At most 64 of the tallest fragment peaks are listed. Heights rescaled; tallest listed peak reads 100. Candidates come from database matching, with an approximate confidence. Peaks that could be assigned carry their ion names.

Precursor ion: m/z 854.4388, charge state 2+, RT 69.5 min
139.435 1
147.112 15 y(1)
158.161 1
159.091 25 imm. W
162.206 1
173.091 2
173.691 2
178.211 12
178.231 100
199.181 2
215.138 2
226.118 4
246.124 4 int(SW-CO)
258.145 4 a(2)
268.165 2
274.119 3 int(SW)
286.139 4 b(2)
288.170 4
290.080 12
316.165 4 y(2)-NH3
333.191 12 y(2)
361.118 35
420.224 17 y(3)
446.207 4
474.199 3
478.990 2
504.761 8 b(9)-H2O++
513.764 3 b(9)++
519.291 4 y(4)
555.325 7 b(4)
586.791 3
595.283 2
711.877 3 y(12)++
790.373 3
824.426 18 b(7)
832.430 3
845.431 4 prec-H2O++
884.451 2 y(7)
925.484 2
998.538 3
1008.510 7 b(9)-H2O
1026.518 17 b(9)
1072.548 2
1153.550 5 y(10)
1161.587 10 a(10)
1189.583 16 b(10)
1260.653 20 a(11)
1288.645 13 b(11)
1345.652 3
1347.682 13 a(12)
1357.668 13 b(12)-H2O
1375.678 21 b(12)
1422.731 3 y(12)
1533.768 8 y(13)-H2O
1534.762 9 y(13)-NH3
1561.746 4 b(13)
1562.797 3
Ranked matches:
#1 [+57.0215]-VELRPGDTTYVSWK (0.65)

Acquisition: Taxon: Arabidopsis thaliana. The sample: strain: Col-0; method: IP-MS, 140 min gradient, Orbitrap. Proteolysis was carried out with trypsin. Fragmentation mode: HCD.